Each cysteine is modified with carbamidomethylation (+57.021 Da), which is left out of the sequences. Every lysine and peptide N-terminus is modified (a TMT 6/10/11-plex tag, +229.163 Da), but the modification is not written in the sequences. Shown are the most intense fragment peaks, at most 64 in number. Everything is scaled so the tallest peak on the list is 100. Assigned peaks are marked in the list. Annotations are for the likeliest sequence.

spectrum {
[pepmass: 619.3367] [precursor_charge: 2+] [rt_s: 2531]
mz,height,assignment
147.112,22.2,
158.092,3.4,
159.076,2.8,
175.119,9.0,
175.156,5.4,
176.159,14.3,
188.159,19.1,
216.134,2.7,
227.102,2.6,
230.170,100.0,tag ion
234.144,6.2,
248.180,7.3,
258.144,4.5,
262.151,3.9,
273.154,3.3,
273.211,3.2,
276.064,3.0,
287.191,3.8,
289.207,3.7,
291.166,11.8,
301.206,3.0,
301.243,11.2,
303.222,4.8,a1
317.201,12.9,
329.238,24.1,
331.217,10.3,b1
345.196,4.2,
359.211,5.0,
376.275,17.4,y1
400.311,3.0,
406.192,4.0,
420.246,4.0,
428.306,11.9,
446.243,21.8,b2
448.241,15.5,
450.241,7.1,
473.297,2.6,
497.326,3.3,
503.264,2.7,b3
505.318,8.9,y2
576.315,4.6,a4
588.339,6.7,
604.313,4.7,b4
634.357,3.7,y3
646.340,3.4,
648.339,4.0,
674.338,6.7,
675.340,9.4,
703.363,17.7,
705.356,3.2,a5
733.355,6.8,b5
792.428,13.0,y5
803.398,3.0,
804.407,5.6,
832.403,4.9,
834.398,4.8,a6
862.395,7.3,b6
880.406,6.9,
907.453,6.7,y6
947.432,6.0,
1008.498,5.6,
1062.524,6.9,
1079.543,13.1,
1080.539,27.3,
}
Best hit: TDGTEEK
Match confidence: 0.99
Other candidates: n/a
Chemical formula: C46[13C]8H90N10[15N]2O20 | Monoisotopic mass: 1236.6603 Da | Error: -1.2 ppm | Intensity explained: 37% | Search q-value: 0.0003

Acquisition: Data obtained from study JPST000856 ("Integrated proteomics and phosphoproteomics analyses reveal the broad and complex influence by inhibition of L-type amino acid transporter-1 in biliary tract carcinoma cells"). Sample species: Homo sapiens. Recorded for this sample: strain: KKU-100; material: biliary tract cancer cells; extract: whole proteome. Enzyme used for proteolysis: trypsin. The instrument in this experiment was Q Exactive.